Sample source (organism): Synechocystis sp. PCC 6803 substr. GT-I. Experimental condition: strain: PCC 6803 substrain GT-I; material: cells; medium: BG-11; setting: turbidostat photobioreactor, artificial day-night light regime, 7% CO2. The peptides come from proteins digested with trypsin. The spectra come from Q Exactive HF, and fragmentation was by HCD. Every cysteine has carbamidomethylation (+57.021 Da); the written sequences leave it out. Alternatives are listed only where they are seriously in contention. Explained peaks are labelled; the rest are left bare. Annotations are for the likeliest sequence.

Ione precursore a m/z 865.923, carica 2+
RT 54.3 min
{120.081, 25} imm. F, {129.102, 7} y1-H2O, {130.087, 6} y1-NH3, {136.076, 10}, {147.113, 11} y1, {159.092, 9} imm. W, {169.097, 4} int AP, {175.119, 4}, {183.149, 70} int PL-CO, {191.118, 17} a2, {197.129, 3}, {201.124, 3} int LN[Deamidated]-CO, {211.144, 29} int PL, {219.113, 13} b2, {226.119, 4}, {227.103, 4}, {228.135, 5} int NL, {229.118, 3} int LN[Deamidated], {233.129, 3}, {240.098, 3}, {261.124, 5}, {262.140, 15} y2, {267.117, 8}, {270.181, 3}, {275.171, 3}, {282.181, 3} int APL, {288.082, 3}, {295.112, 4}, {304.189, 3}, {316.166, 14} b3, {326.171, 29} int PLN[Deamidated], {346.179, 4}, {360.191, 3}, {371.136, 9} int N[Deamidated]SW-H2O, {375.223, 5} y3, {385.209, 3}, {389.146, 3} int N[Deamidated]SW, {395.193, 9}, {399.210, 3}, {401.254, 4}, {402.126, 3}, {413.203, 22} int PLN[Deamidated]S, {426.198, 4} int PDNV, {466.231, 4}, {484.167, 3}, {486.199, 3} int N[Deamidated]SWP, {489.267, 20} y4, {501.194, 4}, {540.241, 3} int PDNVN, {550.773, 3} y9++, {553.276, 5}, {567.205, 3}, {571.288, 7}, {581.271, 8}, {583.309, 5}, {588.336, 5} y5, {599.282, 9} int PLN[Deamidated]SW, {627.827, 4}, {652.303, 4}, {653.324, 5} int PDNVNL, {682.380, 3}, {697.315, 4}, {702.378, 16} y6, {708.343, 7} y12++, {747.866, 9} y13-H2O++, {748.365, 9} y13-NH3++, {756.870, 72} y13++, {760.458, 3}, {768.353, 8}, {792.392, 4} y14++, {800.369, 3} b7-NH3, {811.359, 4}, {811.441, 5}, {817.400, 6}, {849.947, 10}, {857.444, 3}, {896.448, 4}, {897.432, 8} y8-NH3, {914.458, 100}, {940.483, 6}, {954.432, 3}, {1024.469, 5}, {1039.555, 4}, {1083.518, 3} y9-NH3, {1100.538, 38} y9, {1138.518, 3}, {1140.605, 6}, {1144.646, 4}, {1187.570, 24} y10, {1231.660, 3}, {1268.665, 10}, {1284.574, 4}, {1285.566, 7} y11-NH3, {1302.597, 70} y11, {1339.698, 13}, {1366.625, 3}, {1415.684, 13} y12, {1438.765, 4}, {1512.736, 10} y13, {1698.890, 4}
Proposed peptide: FAPLN[Deamidated]SWPDNVNLDK
Certainty: high
Bonds covered: 12 of 14
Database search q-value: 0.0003
Source protein: Catalase-peroxidase (katG, P73911)
Location: 144-158